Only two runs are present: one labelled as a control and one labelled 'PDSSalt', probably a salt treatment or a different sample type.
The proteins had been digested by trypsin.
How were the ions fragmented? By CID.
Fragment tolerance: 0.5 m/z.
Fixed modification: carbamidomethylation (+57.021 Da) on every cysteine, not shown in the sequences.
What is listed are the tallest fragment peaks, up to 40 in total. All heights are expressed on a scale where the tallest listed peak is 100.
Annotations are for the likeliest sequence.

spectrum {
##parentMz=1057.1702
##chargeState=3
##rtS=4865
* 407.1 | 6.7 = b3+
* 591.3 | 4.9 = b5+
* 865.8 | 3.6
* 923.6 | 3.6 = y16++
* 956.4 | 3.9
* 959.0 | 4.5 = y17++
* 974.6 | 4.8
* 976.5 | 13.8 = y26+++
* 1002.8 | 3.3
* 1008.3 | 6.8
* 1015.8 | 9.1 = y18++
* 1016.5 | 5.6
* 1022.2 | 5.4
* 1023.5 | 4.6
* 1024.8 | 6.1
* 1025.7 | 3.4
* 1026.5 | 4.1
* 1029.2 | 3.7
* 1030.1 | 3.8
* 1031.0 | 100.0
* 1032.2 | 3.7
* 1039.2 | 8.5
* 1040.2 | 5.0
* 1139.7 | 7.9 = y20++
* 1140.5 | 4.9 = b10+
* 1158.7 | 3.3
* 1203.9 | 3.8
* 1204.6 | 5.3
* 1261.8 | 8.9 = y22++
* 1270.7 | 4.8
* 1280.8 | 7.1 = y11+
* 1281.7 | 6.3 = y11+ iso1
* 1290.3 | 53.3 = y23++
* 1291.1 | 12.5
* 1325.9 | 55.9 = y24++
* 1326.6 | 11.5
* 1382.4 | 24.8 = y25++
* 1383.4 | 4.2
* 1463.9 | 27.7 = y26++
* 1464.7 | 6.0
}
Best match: NEYLAGDEFTLADLSHLPDSQYIVSSER
Conf.: 0.50
Alternatives: NEYLAGDEFTLADLSHLPDSQYLVSSER (confidence 0.50)